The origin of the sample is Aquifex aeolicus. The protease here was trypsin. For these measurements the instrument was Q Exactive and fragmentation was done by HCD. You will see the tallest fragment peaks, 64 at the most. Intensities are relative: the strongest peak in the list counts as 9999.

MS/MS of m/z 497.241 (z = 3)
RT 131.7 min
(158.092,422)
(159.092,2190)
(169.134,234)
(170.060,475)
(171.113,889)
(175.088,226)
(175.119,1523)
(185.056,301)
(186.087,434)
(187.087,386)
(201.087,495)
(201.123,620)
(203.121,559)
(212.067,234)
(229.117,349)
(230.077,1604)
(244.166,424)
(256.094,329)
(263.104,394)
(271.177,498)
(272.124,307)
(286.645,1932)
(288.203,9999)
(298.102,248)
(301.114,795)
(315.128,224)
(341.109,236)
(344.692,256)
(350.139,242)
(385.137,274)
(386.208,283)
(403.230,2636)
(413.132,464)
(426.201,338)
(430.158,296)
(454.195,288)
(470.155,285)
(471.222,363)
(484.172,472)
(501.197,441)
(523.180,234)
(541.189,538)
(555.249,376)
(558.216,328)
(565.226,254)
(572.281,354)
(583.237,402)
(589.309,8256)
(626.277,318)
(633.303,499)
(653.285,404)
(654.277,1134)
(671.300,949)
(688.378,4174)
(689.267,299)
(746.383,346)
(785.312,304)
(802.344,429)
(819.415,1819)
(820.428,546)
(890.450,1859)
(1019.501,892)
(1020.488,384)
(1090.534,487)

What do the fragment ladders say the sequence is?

The neutral mass calculated from the precursor m/z 497.241 and charge 3+ is 1488.701 Da.

y ions: C-terminus first, starting mass water plus a proton (19.018):
y1 175.119: +156.101 = R
y2 288.203: +113.084 = L/I
y3 403.230: +115.027 = D
y4 589.309: +186.079 = W
y5 688.378: +99.069 = V
y6 819.415: +131.037 = M
y7 890.450: +71.035 = A
y8 1019.501: +129.051 = E
y9 1090.534: +71.033 = A
Step from the last y ion to MH+: 399.17 = unidentified residues

Starting from a proton (1.007), the b series reads from the N-terminus:
b2 171.113: +170.106 = a gap that may be A + V, or G + L/I (this step gives no order)
b(n) 471.222: +300.109 = a gap that may be H + Y, or N + W (this step gives no order)
b(n) 671.300: +200.078 = a gap that may be A + E (this step gives no order)
b(n) 802.344: +131.044 = M

Between the cleavages of b 171.113 and y 1090.534, by the precursor mass: 229.07 = a gap that may be D + N (this step gives no order)

These singly charged ions give only part of the sequence: <170.106><229.07>AEAMVWDLR. Any L could be I.

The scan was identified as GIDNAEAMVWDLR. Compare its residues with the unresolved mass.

Gap 170.106 -> GI (170.106)
Gap 229.07 -> DN (229.070)
Whole peptide: calculated 1488.703 Da, measured 1488.701.

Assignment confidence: almost certain
Annotated peaks:
175.12	y1
288.20	y2
403.23	y3
589.31	y4
688.38	y5
344.69	y5 2+
819.42	y6
890.45	y7
1019.50	y8
1090.53	y9
171.11	b2
471.22	b5
671.30	b7
802.34	b8
158.09	y1-NH3
271.18	y2-NH3
572.28	y4-NH3
286.65	y4-NH3 2+
454.20	b5-NH3
583.24	b6-NH3
653.29	b7-H2O
654.28	b7-NH3
785.31	b8-NH3
186.09	int. NA
201.09	int. AE
201.12	int. ID-CO
229.12	int. ID
230.08	int. DN
272.12	int. AEA
301.11	int. DNA
315.13	int. NAE
430.16	int. DNAE
159.09	W immonium